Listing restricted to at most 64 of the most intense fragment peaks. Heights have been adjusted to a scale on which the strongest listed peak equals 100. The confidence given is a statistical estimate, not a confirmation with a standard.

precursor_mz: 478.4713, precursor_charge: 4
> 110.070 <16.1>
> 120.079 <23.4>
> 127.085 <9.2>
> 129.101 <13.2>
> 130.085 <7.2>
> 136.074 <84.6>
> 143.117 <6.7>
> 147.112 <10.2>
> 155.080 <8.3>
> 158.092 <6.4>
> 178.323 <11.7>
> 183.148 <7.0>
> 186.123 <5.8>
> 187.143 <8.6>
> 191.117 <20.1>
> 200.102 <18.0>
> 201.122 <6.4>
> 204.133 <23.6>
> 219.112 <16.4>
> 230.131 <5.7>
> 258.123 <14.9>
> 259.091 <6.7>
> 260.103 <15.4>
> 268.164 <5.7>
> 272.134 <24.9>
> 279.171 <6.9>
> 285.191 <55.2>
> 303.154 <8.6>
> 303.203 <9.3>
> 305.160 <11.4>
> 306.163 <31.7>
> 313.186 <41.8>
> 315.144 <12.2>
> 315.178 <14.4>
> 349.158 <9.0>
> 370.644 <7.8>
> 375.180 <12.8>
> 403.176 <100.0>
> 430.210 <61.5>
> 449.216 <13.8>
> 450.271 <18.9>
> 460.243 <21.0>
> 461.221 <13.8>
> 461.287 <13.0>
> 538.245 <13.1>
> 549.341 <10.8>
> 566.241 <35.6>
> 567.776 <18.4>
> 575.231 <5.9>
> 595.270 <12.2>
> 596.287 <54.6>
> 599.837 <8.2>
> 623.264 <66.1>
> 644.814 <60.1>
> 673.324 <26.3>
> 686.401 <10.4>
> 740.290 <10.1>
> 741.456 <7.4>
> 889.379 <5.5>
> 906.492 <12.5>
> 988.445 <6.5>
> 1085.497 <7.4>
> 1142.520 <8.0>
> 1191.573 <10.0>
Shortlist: {"RDMYGPGC[+125.0477]GYHVFVGK": "99%"}
Calculated monoisotopic mass: 1909.8604 Da | Mass error: -2.2 ppm | Explained intensity: 66% | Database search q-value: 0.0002 | Measured neutral mass: 1909.856 Da
Fragment matches: y1 (147.112) | y2 (204.133) | y3 (303.203) | y4 (450.271) | y5 (549.341) | y6 (686.401) | y8 (906.492) | y9^2+ (567.776) | y10 (1191.573) | y10^2+ (596.287) | y11^2+ (644.814) | y11^3+ (430.210) | y12^2+ (673.324) | y12^3+ (449.216) | b2 (272.134) | b3 (403.176) | b4 (566.241) | b5 (623.264) | y1-NH3 (130.085) | y2-H2O (186.123) | y3-H2O (285.191) | a3 (375.180) | a4 (538.245) | a5 (595.270) | internal GP (155.080) | immonium H (110.070) | immonium F (120.079) | immonium Y (136.074)

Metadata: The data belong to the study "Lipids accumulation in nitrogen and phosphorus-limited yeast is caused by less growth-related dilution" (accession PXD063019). The study's record names Yarrowia lipolytica and Rhodotorula toruloides. Recorded for this sample: strain: IFO0880; material: cells; method: label-free data-dependent acquisition, Orbitrap Fusion Lumos. Protease for the digest: trypsin. Fragment ions were generated by HCD.